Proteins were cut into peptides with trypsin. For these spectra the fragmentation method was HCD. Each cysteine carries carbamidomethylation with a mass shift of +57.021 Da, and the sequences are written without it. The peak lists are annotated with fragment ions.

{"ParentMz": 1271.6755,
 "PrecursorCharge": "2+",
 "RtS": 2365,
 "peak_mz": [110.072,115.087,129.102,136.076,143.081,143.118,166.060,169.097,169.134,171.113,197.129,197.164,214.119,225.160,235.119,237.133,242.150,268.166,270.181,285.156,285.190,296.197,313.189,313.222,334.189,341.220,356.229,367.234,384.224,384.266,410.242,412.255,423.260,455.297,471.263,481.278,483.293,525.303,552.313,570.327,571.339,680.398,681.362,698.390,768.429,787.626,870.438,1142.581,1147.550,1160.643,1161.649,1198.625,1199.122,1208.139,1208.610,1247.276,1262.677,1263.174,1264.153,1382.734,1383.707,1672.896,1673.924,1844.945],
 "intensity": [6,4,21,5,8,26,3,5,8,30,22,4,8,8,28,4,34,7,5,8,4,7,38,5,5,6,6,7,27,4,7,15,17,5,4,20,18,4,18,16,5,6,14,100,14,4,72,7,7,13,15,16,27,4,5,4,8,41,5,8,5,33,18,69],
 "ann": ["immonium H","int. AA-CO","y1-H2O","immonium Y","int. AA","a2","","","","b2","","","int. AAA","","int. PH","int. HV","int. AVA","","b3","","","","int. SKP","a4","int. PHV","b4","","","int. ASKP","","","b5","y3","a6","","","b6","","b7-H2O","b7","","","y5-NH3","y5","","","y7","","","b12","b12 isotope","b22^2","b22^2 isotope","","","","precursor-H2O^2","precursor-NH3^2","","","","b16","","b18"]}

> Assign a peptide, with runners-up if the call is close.
1) VAVAAASKPHVEIRQDGDQFYIK (very high)

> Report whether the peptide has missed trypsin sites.
The count is 1, after R14.